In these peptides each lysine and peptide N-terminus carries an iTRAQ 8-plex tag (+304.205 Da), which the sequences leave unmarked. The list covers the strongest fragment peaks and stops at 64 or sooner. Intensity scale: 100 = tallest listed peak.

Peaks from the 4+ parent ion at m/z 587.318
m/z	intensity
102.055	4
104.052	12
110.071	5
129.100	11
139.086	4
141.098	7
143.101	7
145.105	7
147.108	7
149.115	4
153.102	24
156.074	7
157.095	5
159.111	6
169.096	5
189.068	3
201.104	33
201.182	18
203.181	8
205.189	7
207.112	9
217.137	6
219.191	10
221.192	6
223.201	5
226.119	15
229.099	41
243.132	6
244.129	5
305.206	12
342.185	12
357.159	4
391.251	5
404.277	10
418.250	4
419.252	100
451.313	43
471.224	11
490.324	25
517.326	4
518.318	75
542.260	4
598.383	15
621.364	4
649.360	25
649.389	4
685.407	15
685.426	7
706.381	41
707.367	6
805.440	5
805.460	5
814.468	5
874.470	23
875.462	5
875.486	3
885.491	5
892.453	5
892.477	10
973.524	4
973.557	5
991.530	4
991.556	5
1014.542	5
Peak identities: [(451.313, "y1 +K"), (598.383, "y2 +F"), (685.426, "y3 +S"), (814.468, "y4 +E"), (885.491, "y5 +A"), (1014.542, "y6 +E"), (419.252, "b1 +N"), (518.318, "b2 +V"), (649.360, "b3 +M"), (706.381, "b4 +G"), (805.460, "b5 +V"), (892.477, "b6 +S"), (991.556, "b7 +V"), (874.470, "b6-H2O"), (875.462, "b6-NH3"), (973.557, "b7-H2O"), (391.251, "a1"), (490.324, "a2"), (621.364, "a3"), (129.100, "int(GV-CO)"), (157.095, "int(GV)"), (189.068, "int(MG)"), (201.104, "int(PM-CO)"), (226.119, "int(GVS-H2O)"), (229.099, "int(PM)"), (243.132, "int(IE)"), (244.129, "int(GVS)"), (471.224, "int(PMIE)"), (542.260, "int(PMIEA)"), (102.055, "E immonium"), (104.052, "M immonium")]
Sequence: NVMGVSVPMIEAESFK (firm, 99%)
Modified residues: only the fixed ones
Monoisotopic mass: 2345.2584 Da
Share of listed intensity explained: 70%
Bond coverage: 13 of 15
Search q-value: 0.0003
From protein: A-type ATP synthase subunit D (atpD, A0A097QSF1)
Species: Thermococcus eurythermalis
Residues the ladder does not order: P8-I10

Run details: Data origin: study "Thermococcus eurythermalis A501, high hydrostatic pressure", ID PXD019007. Derived from Thermococcus eurythermalis. Peptides were produced with trypsin as the protease. The experiment used TripleTOF 5600 as its mass spectrometer.